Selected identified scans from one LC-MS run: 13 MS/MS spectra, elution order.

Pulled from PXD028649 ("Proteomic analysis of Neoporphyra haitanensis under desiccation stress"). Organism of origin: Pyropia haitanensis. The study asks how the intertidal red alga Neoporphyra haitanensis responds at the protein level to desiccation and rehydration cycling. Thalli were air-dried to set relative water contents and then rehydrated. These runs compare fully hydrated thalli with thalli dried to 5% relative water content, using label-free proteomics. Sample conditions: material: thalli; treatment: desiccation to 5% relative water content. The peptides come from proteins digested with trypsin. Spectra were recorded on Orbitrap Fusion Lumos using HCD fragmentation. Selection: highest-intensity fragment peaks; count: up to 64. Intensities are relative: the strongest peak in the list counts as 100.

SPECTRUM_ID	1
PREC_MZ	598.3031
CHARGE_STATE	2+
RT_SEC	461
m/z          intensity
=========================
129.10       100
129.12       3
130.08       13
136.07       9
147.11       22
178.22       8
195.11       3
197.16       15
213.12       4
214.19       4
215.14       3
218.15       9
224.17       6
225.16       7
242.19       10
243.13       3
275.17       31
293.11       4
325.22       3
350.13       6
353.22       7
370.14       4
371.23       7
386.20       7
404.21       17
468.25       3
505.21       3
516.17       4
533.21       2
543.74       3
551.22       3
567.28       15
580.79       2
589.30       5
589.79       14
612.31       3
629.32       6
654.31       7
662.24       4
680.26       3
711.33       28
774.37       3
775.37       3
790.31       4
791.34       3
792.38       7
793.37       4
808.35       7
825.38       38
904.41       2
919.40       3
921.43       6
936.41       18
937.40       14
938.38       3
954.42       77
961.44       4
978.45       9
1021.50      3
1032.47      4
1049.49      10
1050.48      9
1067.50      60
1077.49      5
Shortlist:
- KLENGSYEGAK (firm)
Marked peaks: 129.10 (y1-H2O), 130.08 (y1-NH3), 136.07 (immonium Y), 147.11 (y1), 214.19 (a2), 215.14 (internal-LE-CO), 218.15 (y2), 224.17 (b2-H2O), 225.16 (b2-NH3), 242.19 (b2), 243.13 (internal-LE), 275.17 (y3), 293.11 (internal-YE), 350.13 (internal-YEG), 353.22 (b3-H2O), 371.23 (b3), 386.20 (y4-H2O), 404.21 (y4), 468.25 (b4-NH3), 567.28 (y5), 589.30 (parent-H2O++), 589.79 (parent-NH3++), 629.32 (b6), 654.31 (y6), 711.33 (y7), 774.37 (b7-H2O), 775.37 (b7-NH3), 792.38 (b7), 808.35 (y8-NH3), 825.38 (y8), 904.41 (b8-NH3), 921.43 (b8), 936.41 (y9-H2O), 937.40 (y9-NH3), 954.42 (y9), 961.44 (b9-NH3), 978.45 (b9), 1021.50 (a10), 1032.47 (b10-NH3), 1049.49 (b10), 1050.48 (y10-NH3), 1067.50 (y10)

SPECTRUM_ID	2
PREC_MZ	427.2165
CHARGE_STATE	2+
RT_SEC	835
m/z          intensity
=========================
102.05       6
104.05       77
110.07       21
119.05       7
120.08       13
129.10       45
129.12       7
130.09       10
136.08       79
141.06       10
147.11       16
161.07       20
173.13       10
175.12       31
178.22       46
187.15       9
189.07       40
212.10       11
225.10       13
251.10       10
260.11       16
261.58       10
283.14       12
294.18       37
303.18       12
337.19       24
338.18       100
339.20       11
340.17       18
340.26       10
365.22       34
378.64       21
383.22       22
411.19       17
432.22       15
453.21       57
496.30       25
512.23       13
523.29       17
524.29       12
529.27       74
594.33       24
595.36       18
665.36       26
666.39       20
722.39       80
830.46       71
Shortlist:
- MGAASAAFK (firm)
Marked peaks: 104.05 (immonium M), 120.08 (immonium F), 129.10 (y1-H2O), 130.09 (y1-NH3), 147.11 (y1), 161.07 (a2), 189.07 (b2), 260.11 (b3), 294.18 (y2), 365.22 (y3), 523.29 (y5), 594.33 (y6), 665.36 (y7), 722.39 (y8)

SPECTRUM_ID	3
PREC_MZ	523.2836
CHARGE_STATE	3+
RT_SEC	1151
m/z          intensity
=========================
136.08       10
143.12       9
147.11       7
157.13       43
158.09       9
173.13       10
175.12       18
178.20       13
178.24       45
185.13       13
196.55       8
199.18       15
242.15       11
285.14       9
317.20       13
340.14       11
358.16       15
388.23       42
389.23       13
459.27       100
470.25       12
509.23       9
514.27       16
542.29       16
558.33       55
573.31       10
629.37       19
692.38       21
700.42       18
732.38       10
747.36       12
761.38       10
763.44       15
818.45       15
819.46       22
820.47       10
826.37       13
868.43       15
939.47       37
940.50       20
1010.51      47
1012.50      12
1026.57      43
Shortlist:
- ALGYHPTQAAVAAAAR (firm)
Marked peaks: 136.08 (immonium Y), 157.13 (a2), 158.09 (y1-NH3), 175.12 (y1), 185.13 (b2), 242.15 (b3), 317.20 (y3), 388.23 (y4), 459.27 (y5), 558.33 (y6), 573.31 (y12-H2O++), 629.37 (y7), 700.42 (y8), 868.43 (b8), 939.47 (b9), 1010.51 (b10), 1026.57 (y11)

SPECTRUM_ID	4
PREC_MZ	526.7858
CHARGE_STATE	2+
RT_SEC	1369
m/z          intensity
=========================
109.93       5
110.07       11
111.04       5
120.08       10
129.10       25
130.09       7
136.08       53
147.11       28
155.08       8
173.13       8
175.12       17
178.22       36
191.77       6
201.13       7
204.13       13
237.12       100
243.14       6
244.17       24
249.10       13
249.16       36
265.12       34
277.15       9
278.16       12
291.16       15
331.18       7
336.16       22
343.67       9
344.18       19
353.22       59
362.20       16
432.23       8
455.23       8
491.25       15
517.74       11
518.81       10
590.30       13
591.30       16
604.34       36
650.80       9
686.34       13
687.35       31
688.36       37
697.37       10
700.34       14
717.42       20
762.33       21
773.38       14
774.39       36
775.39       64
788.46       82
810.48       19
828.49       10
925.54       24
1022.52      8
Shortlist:
- TYAIIEASGK (firm)
Marked peaks: 129.10 (y1-H2O), 130.09 (y1-NH3), 136.08 (immonium Y), 147.11 (y1), 204.13 (y2), 237.12 (a2), 265.12 (b2), 291.16 (y3), 336.16 (b3), 362.20 (y4), 491.25 (y5), 604.34 (y6), 717.42 (y7), 788.46 (y8)

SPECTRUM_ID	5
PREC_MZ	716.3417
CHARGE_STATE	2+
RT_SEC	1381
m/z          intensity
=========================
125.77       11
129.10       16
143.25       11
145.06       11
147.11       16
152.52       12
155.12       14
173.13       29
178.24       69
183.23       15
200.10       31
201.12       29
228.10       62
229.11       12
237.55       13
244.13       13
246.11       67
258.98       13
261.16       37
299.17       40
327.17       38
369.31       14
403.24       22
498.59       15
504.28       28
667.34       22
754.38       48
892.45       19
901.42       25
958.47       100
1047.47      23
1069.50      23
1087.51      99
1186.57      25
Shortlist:
- SGTVEGFSYTAANK (firm)
Marked peaks: 129.10 (y1-H2O), 145.06 (b2), 147.11 (y1), 173.13 (internal-TV-CO), 201.12 (internal-TV), 228.10 (b3-H2O), 244.13 (y2-NH3), 246.11 (b3), 261.16 (y2), 327.17 (b4-H2O), 403.24 (y4), 504.28 (y5), 667.34 (y6), 754.38 (y7), 958.47 (y9), 1069.50 (y10-H2O), 1087.51 (y10), 1186.57 (y11)

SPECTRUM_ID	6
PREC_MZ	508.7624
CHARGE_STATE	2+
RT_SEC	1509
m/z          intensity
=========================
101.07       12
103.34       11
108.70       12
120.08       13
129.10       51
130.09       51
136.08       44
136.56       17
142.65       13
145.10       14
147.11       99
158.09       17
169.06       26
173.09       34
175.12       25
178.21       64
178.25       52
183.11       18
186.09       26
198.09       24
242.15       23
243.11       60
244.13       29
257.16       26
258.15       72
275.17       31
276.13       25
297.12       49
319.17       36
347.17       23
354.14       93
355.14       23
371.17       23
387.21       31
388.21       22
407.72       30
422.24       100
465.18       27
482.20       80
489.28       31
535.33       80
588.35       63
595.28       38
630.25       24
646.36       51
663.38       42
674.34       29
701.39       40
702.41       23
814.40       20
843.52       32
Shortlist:
- [Gln->pyro-Glu]-QGGQQLFQK (firm)
Marked peaks: 101.07 (immonium Q), 120.08 (immonium F), 129.10 (y1-H2O), 130.09 (y1-NH3), 147.11 (y1), 158.09 (internal-GQ-CO), 169.06 (b2), 186.09 (internal-GQ), 198.09 (a3), 242.15 (internal-QL), 243.11 (internal-GGQ), 257.16 (y2-H2O), 258.15 (y2-NH3), 275.17 (y2), 354.14 (b4), 371.17 (internal-GGQQ), 422.24 (y3), 465.18 (b5-NH3), 482.20 (b5), 535.33 (y4), 595.28 (b6), 646.36 (y5-NH3), 663.38 (y5)

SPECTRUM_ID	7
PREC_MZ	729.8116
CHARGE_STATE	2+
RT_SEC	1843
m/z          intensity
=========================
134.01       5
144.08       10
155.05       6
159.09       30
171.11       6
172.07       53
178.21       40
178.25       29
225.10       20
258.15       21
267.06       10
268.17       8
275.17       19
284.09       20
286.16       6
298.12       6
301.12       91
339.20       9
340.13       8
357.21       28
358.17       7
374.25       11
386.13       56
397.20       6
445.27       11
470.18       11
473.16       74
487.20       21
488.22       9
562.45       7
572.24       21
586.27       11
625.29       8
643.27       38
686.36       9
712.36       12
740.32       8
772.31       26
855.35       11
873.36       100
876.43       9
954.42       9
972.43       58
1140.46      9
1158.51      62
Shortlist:
- NGEWVTEAVSHDD (firm)
Marked peaks: 144.08 (a2), 155.05 (b2-NH3), 159.09 (immonium W), 171.11 (internal-AV), 172.07 (b2), 225.10 (internal-SH), 284.09 (b3-NH3), 301.12 (b3), 340.13 (internal-SHD), 386.13 (y3), 473.16 (y4), 487.20 (b4), 572.24 (y5), 586.27 (b5), 643.27 (y6), 772.31 (y7), 855.35 (y8-H2O), 873.36 (y8), 954.42 (y9-H2O), 972.43 (y9), 1158.51 (y10)

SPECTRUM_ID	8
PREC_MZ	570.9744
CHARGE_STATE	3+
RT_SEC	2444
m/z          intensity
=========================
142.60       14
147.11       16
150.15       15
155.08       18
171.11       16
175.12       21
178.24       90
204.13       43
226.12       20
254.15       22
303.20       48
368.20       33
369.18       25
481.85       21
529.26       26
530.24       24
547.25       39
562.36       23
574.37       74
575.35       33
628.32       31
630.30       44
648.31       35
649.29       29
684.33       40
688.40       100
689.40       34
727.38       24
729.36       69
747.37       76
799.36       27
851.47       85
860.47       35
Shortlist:
- TPYNATVLYNGTLVGK (firm)
Marked peaks: 147.11 (y1), 171.11 (a2), 204.13 (y2), 303.20 (y3), 547.25 (b5), 574.37 (y6), 648.31 (b6), 688.40 (y7), 729.36 (b7-H2O), 747.37 (b7), 851.47 (y8)

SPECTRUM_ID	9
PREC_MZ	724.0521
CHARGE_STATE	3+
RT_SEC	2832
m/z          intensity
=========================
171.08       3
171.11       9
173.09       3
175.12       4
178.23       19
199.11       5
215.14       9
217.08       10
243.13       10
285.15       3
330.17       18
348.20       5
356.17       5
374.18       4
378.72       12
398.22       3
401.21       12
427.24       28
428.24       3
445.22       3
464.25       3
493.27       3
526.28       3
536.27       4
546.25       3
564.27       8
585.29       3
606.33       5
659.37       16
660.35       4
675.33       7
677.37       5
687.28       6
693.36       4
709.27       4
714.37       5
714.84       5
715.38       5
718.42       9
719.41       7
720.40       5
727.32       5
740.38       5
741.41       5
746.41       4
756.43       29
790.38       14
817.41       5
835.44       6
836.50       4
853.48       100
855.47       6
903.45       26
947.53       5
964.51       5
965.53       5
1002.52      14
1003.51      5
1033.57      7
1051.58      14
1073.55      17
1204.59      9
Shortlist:
- TDLAYLASLGNPTPPPTAAATK (good)
Marked peaks: 171.11 (internal-LG), 173.09 (internal-TA), 199.11 (internal-PT), 217.08 (b2), 330.17 (b3), 348.20 (internal-LAY), 378.72 (y8++), 401.21 (b4), 427.24 (y9++), 464.25 (internal-PPPTA), 536.27 (a5), 546.25 (b5-H2O), 564.27 (b5), 659.37 (y7), 677.37 (b6), 756.43 (y8), 817.41 (b8-H2O), 835.44 (b8), 853.48 (y9), 1033.57 (y11-H2O), 1051.58 (y11)

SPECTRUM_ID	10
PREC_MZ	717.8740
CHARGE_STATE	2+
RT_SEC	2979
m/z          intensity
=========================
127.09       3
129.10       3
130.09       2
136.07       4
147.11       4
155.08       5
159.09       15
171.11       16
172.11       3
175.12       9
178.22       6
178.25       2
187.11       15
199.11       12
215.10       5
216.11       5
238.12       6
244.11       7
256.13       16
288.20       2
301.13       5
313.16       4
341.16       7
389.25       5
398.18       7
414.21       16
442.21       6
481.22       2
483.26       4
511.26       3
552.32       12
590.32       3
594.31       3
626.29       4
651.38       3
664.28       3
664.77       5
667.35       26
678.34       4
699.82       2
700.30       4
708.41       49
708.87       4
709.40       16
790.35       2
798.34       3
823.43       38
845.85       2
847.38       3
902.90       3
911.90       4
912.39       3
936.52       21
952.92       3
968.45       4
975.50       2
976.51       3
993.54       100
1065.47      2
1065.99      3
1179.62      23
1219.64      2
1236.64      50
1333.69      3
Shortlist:
- TPGWGLDGVYTLR (firm)
Marked peaks: 127.09 (internal-PG-CO), 136.07 (immonium Y), 155.08 (internal-PG), 159.09 (immonium W), 171.11 (a2), 175.12 (y1), 199.11 (b2), 238.12 (b3-H2O), 244.11 (internal-GW), 256.13 (b3), 288.20 (y2), 301.13 (internal-GWG), 341.16 (internal-PGW), 389.25 (y3), 398.18 (internal-PGWG), 414.21 (a4), 442.21 (b4), 481.22 (b5-H2O), 552.32 (y4), 590.32 (y10++), 594.31 (b6-H2O), 626.29 (internal-PGWGLD), 651.38 (y5), 667.35 (y12++), 708.41 (y6), 708.87 (parent-H2O++), 823.43 (y7), 936.52 (y8), 976.51 (y9-NH3), 993.54 (y9), 1179.62 (y10), 1236.64 (y11), 1333.69 (y12)

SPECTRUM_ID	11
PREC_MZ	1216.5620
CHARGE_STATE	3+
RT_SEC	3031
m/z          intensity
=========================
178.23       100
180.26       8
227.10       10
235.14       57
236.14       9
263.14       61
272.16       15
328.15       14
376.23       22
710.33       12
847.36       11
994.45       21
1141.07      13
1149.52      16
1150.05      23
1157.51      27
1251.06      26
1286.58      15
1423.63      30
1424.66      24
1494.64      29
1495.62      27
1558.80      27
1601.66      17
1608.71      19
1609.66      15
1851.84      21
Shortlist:
- YVLASPETATDSDYNGISGVIAHEYFHNYSGNR (good)
Marked peaks: 227.10 (internal-PE), 235.14 (a2), 263.14 (b2), 272.16 (internal-LAS), 328.15 (internal-PET), 376.23 (b3), 710.33 (y6), 847.36 (y7), 994.45 (y8), 1149.52 (y20++), 1157.51 (y9), 1286.58 (y10), 1423.63 (y11), 1494.64 (y12)

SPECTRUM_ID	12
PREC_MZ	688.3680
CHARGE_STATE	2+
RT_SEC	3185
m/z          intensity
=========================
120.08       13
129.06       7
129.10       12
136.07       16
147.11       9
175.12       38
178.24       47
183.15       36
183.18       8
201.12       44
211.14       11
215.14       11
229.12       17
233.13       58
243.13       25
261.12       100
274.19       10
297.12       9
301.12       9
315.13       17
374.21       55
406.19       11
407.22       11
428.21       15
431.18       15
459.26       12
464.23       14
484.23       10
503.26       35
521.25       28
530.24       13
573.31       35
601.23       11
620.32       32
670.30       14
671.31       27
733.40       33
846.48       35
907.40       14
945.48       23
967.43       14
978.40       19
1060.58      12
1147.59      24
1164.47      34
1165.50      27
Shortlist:
- DISDVLLVGGMTR (firm)
Marked peaks: 175.12 (y1), 201.12 (a2), 229.12 (b2), 431.18 (b4), 464.23 (y4), 521.25 (y5), 530.24 (b5), 620.32 (y6), 733.40 (y7), 846.48 (y8), 1060.58 (y10), 1147.59 (y11)

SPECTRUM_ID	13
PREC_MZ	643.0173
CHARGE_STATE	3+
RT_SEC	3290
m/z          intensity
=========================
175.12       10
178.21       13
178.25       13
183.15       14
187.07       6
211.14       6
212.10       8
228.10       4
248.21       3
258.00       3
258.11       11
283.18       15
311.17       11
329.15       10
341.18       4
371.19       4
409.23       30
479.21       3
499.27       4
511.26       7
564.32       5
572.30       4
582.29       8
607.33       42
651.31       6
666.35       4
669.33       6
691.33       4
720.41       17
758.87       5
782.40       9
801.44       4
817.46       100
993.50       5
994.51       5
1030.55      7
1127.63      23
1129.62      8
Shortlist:
- ADAALGTSLPGGVPLSTLMR (good)
Marked peaks: 175.12 (y1), 183.15 (internal-LP-CO), 187.07 (b2), 211.14 (internal-LP), 212.10 (internal-PGG), 258.11 (b3), 329.15 (b4), 409.23 (y7++), 564.32 (y11++), 582.29 (b7-H2O), 607.33 (y5), 669.33 (b8-H2O), 720.41 (y6), 782.40 (b9-H2O), 817.46 (y7), 993.50 (b12-H2O), 1030.55 (y10), 1127.63 (y11)